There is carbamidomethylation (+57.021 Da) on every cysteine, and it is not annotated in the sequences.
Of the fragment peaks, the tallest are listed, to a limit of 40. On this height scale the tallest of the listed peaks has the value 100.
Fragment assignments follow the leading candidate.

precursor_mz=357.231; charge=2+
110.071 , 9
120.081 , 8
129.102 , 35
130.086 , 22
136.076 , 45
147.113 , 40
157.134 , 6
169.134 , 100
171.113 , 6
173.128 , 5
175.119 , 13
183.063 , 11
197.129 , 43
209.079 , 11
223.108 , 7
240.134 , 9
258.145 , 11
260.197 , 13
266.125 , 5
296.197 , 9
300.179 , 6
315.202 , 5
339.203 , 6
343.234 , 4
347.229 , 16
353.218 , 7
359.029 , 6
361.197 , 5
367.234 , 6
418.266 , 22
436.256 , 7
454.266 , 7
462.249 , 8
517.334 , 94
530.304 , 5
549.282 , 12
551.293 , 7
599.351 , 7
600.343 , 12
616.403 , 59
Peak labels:
169.134,a2
517.334,y5
616.403,y6
197.129,b2
147.113,y1
129.102,y1-18
418.266,y4
130.086,y1-17
347.229,y3
260.197,y2
258.145,int VAS
296.197,b3
240.134,int VAS-18
454.266,b5
436.256,b5-18
171.113,int VA
367.234,b4
Ranked matches:
- PVVASIK - 99%
Chemical formula: C33H60N8O9
Theoretical neutral mass: 712.4483 Da
Intensity explained: 70%
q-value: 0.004

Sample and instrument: Proteolytic enzyme: trypsin. Mass spectrometer: Orbitrap Exploris 480. Fragmentation method: HCD.